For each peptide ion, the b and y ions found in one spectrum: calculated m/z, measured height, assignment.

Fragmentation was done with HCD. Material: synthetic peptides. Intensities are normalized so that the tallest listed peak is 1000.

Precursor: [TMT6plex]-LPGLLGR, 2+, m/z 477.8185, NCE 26
175.119(150) y1; 306.695(10) y6(2+); 343.254(700) b1; 497.328(50) b3; 515.330(10) y5;
610.413(220) b4; 612.383(1000) y6; 723.497(200) b5; 780.518(140) b6

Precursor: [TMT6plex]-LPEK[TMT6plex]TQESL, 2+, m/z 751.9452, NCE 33
219.134(10) y2; 343.254(1000) b1; 440.307(10) b2; 463.807(70) b4(2+); 514.331(60) b5(2+);
569.350(60) b3; 578.361(140) b6(2+); 580.822(150) y8(2+); 642.882(390) b7(2+); 686.398(190) b8(2+);
934.541(40) y6; 1063.583(10) y7; 1160.636(480) y8

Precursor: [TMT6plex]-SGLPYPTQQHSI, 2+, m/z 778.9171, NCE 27
110.071(240) Imm-H; 219.134(20) y2; 317.202(50) b1; 356.193(440) y3; 374.224(40) b2;
484.251(110) y4; 487.308(560) b3; 584.361(40) b4; 612.310(50) y5; 669.854(840) b10(2+);
713.358(1000) y6; 747.424(880) b5; 810.410(450) y7; 945.524(120) b7; 973.474(20) y8;
1070.526(250) y9; 1073.583(240) b8; 1183.611(20) y10; 1201.641(450) b9

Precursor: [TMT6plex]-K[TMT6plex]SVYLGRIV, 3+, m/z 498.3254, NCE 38
118.086(111) y1; 231.170(178) y2; 294.218(278) b1(2+); 337.734(422) b2(2+); 387.271(645) y3;
444.293(178) y4; 468.800(1000) b4(2+); 525.342(544) b5(2+); 553.852(600) b6(2+); 557.377(233) y5;
720.440(444) y6; 773.529(33) b3; 819.509(111) y7; 906.541(278) y8; 936.592(44) b4;
1106.697(67) b6